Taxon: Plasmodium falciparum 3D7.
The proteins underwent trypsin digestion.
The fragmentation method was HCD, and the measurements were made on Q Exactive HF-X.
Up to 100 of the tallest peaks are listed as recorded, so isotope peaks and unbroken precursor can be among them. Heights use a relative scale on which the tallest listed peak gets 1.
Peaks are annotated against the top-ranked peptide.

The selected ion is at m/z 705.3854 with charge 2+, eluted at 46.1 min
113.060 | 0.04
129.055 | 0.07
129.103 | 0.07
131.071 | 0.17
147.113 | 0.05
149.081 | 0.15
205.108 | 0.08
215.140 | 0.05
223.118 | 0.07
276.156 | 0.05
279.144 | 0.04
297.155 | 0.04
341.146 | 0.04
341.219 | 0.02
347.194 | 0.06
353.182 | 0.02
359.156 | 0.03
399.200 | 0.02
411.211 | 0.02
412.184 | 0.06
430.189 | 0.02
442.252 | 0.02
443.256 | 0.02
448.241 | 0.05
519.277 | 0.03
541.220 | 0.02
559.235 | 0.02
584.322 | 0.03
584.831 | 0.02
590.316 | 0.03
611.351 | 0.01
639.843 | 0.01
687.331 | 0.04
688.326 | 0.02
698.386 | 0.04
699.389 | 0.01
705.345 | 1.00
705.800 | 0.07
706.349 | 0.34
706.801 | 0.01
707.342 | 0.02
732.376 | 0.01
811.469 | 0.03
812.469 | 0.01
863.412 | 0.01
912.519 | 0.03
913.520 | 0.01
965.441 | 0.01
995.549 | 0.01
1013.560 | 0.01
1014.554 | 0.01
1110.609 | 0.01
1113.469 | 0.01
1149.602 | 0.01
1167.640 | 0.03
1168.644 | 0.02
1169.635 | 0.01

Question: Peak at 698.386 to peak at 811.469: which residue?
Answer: The match is leucine or isoleucine (L/I): gap 113.083, residue mass 113.084.

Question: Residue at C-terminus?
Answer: K = lysine.

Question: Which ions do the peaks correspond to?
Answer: y1 +K 147.113, y3 +HD 399.200, y5 +VL 611.351, y6 +S 698.386, y7 +L 811.469, y8 +T 912.519, y9 +T 1013.560, y10 +P 1110.609, y11 +G 1167.640, y11^2+ 584.322, y1-H2O 129.103, y9-H2O 995.549, y12-H2O^2+ 639.843, a2 215.140, y6 isotope 699.389, y7 isotope 812.469, y8 isotope 913.520, y9 isotope 1014.554, y11 isotope 1168.644

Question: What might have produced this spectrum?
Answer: LEGPTTLSVLHDK [firm]

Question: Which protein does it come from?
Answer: Polyadenylate-binding protein-interacting protein 1, putative (PF3D7_1107300, Q8IIS9), residues 2925 to 2937.

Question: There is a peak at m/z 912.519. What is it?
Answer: At m/z 912.519 the ion is y8, which denotes the last 8 residues (TLSVLHDK), charge 1+.